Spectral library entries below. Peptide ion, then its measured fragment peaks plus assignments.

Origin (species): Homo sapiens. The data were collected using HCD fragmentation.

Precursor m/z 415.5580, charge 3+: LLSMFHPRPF
```text
mz=110.072 int=25 "immonium H"
mz=120.081 int=21 "immonium F"
mz=129.103 int=9
mz=130.087 int=4
mz=136.076 int=3
mz=143.082 int=12
mz=143.118 int=4
mz=147.113 int=5
mz=159.092 int=2
mz=166.062 int=2
mz=173.129 int=5 "internal LS-CO"
mz=175.120 int=3
mz=185.166 int=7
mz=191.085 int=12 "internal SM-CO"
mz=199.181 int=34 "a2"
mz=201.124 int=5 "internal LS"
mz=217.135 int=3
mz=218.150 int=3
mz=219.080 int=10 "internal SM"
mz=227.176 int=6 "b2"
mz=233.166 int=7
mz=251.121 int=2
mz=254.162 int=14 "internal PR"
mz=257.140 int=7 "internal FH-CO"
mz=263.140 int=11 "y2"
mz=268.109 int=3
mz=285.135 int=10 "internal FH"
mz=314.155 int=4
mz=327.180 int=14 "y5^2"
mz=329.183 int=1
mz=366.147 int=2 "internal SMF"
mz=369.227 int=2
mz=373.212 int=3
mz=400.715 int=9 "y6^2"
mz=419.241 int=4 "y3"
mz=466.235 int=4 "y7^2"
mz=475.215 int=8
mz=493.843 int=7
mz=499.270 int=1 "y4-NH3"
mz=503.210 int=7 "internal SMFH"
mz=509.751 int=25 "y8^2"
mz=514.744 int=2
mz=516.294 int=100 "y4"
mz=516.821 int=19
mz=557.288 int=3 "y9-H2O^2"
mz=566.285 int=9
mz=566.360 int=3
mz=566.870 int=1
mz=569.231 int=1
mz=582.345 int=2
mz=588.294 int=4
mz=602.348 int=1
mz=616.294 int=3
mz=618.318 int=2
mz=618.825 int=2
mz=628.438 int=3
mz=653.353 int=36 "y5"
mz=712.478 int=2
mz=715.475 int=6
mz=756.366 int=2
mz=800.422 int=25 "y6"
mz=889.629 int=3
mz=931.467 int=7 "y7"
mz=1018.487 int=4 "y8"
```
Match confidence: high, 99%